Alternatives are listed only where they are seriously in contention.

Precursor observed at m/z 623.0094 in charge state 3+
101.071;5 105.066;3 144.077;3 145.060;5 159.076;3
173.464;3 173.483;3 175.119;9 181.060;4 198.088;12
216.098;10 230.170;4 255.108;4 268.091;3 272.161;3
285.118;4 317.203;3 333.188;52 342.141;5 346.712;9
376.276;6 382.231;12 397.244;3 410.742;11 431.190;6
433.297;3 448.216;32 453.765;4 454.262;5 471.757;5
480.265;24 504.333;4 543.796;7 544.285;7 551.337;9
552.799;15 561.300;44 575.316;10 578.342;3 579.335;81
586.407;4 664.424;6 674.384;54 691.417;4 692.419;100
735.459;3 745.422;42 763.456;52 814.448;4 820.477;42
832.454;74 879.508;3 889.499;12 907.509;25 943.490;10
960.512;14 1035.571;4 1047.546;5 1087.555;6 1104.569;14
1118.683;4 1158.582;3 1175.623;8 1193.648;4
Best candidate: [TMT6plex]-SYVLAGSQSALIDGTR
Confidence: confident
Other candidates: none in contention
Mods: a TMT 6/10/11-plex tag on the N-terminus | Formula: C78[13C]4H136N21[15N]O27 | Explained intensity: 81% | Order not shown by the fragments: G14-T15
Assigned peaks: 101.07 Imm-Q; 145.06 int. GS; 159.08 int. SA; 175.12 y1+; 216.10 y4-NH3++; 230.17 whole tag; 272.16 int. SAL; 317.20 b1+; 333.19 y3+; 431.19 y4-NH3+; 448.22 y4+; 471.76 y9-H2O++; 480.27 b2+; 551.34 a3+; 561.30 y5+; 579.34 b3+; 664.42 a4+; 674.38 y6+; 692.42 b4+; 735.46 a5+; 745.42 y7+; 763.46 b5+; 814.45 y8-H2O+; 820.48 b6+; 832.45 y8+; 889.50 b7-H2O+; 907.51 b7+; 943.49 y9-NH3+; 960.51 y9+; 1035.57 b8+; 1047.55 y10+; 1104.57 y11+; 1158.58 y12-NH3+; 1193.65 b10+

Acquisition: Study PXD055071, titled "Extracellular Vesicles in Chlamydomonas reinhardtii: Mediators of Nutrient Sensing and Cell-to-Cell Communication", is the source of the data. The sample material stems from Chlamydomonas reinhardtii. Sample details: material: extracellular vesicles from culture medium. The proteins were cleaved with trypsin. Peptides were fragmented with HCD and the spectra were recorded on Orbitrap Fusion.